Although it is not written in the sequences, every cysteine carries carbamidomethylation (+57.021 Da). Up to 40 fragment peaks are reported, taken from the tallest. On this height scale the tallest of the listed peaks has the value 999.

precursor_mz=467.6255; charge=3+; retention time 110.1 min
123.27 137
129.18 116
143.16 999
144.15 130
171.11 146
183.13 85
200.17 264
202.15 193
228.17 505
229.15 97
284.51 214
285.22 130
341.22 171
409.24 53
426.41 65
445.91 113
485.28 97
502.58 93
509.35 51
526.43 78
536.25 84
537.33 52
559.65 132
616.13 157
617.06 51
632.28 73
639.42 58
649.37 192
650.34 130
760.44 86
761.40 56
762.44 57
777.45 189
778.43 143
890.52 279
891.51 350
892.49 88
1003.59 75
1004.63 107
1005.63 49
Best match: GILNILQLNFKK (prob. 99%)
Modified residues: none | Elemental formula: C66H113N17O16 | Calculated mass: 1399.8551 Da | Share of listed intensity explained: 43% | Cleavages seen: 7 of 11 | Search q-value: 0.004 | Protein's organism: Danio rerio | Precursor neutral mass: 1399.855 Da
Fragment annotation: 143.16 a2 | 890.52 y7 | 649.37 y5 | 777.45 y6 | 616.13 y10++ | 171.11 b2 | 559.65 y9++ | 445.91 y7++ | 502.58 y8++ | 760.44 y6-NH3 | 536.25 y4 | 1003.59 y8 | 632.28 y5-NH3

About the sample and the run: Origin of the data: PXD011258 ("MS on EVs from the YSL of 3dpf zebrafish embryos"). Taxon: Danio rerio. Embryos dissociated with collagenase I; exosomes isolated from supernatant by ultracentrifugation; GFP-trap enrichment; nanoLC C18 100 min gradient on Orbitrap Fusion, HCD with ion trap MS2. Experimental condition: material: extracellular vesicles. The protein sample was treated with trypsin for digestion. Data were collected with HCD fragmentation on LTQ Orbitrap. Fragment masses are of low resolution, good to about 0.5 m/z.